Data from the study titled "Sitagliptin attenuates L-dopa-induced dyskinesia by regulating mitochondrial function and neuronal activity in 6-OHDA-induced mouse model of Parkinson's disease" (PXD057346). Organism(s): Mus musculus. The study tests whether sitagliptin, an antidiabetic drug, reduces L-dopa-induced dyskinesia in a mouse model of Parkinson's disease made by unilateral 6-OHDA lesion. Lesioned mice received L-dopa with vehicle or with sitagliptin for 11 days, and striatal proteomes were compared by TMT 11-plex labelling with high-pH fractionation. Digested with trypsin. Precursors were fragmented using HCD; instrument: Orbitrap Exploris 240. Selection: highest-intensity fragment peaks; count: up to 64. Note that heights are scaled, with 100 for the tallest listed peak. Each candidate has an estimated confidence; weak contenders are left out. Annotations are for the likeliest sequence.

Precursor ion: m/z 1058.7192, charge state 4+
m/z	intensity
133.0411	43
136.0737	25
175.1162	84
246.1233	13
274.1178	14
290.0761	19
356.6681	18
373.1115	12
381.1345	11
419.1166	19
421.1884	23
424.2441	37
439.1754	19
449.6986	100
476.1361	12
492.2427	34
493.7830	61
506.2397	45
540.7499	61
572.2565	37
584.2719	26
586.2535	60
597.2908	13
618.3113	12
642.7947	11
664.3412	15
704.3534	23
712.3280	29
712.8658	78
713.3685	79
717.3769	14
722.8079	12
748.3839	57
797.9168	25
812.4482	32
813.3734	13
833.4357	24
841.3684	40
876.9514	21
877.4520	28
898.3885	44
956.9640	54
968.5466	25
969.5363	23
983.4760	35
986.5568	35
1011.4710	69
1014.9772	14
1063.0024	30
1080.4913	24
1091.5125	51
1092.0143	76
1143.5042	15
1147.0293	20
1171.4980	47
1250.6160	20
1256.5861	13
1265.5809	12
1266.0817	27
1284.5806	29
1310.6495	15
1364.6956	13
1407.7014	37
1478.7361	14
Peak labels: 175.1162: y1, 618.3113: y6, 717.3769: y7, 986.5568: y9, 493.7830: y9++, 664.3412: y12++, 712.8658: y13++, 748.3839: y14++, 797.9168: y15++, 833.4357: y16++, 876.9514: y17++, 956.9640: y18++, 1063.0024: y20++, 1091.5125: y21++, 1265.5809: y24++, 424.2441: b2, 584.2719: b3, 712.3280: b4, 356.6681: b4++, 841.3684: b5, 421.1884: b5++, 898.3885: b6, 449.6986: b6++, 1011.4710: b7, 506.2397: b7++, 1171.4980: b8, 586.2535: b8++, 1284.5806: b9, 642.7947: b9++, 722.8079: b10++, 968.5466: y9-H2O, 969.5363: y9-NH3, 1310.6495: y12-NH3, 1407.7014: y13-NH3, 704.3534: y13-NH3++, 1478.7361: y14-NH3, 1147.0293: y22-NH3++, 1256.5861: y24-H2O++, 813.3734: a5, 983.4760: a7, 1143.5042: a8, 246.1233: internal-LC[+57.0215]-CO, 274.1178: internal-LC[+57.0215], 290.0761: internal-C[+57.0215]E, 373.1115: internal-PDC[+57.0215], 419.1166: internal-C[+57.0215]EE, 439.1754: internal-PPED, 476.1361: internal-C[+57.0215]EEG, 133.0411: C(cam) immonium, 136.0737: Y immonium, 713.3685: y13++ iso1, 877.4520: y17++ iso1, 1092.0143: y21++ iso1, 1266.0817: y24++ iso1
Best candidate: [+229.1629]-GHC[+57.0215]QEGLC[+57.0215]IC[+57.0215]EEGYQGPDC[+57.0215]SAVAPPEDLRVAGISDR (prob. 0.99)
Mods: a TMT 6/10/11-plex tag on the N-terminus, carbamidomethylation on C3, carbamidomethylation on C8, carbamidomethylation on C10 and carbamidomethylation on C19
Matched intensity: 87%
Cleavages seen: 23 of 35
Protein match: Tenascin-R (Tnr, Q8BYI9)
Position in protein: 305-340
Organism: Mus musculus
Observed mass: 4230.848 Da
Residues the ladder does not order: G1-H2, G13-Q15, P17-D18, P25-D27, L28-R29, A31-D35